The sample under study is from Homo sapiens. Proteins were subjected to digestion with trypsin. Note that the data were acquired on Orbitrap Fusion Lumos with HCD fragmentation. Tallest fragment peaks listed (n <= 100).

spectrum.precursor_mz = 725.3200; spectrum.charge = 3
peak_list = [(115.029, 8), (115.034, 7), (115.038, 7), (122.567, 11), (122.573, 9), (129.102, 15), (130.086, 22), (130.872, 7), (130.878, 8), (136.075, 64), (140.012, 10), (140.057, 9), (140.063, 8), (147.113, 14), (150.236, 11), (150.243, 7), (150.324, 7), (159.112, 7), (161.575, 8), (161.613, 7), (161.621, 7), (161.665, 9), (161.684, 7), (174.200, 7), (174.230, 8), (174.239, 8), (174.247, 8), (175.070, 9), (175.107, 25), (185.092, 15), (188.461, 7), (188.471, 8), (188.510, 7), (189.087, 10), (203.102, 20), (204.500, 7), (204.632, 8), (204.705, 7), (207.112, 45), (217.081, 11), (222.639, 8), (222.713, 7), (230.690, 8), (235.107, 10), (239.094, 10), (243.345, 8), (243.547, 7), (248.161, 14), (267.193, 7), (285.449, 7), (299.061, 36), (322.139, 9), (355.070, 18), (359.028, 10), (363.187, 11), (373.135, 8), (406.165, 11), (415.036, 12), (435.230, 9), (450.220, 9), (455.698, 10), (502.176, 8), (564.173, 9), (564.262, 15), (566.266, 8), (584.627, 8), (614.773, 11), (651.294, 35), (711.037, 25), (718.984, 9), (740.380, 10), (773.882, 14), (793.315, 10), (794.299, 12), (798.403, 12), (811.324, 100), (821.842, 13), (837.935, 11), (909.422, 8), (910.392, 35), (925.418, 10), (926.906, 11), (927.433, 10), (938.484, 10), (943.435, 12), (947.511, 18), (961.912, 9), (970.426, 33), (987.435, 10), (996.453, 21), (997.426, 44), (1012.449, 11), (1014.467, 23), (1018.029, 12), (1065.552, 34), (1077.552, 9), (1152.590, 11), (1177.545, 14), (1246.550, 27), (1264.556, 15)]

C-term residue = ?
Lysine (K)

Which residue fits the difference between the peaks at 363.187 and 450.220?
gap=87.033; residue=serine (S); residue mass=87.032

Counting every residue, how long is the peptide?
The peptide has 21 residues.

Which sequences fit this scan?
AYSPLHGGSGSYSVC(cam)SNSDTK 99%

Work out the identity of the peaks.
129.102 y1-H2O, 130.086 y1-NH3, 136.075 Imm-Y, 147.113 y1, 185.092 int(SP), 189.087 int(DT-CO), 207.112 a2, 217.081 int(DT), 235.107 b2, 248.161 y2, 322.139 b3, 363.187 y3, 406.165 y7 2+, 450.220 y4, 455.698 y8 2+, 564.262 y5, 651.294 y6, 793.315 y7-H2O, 794.299 y7-NH3, 811.324 y7, 821.842 y16 2+, 909.422 b10-H2O, 910.392 y8, 926.906 y18 2+, 927.433 b10, 961.912 y19-NH3 2+, 970.426 y19 2+, 996.453 b11-H2O, 997.426 y9, 1014.467 b11, 1246.550 b13-H2O, 1264.556 b13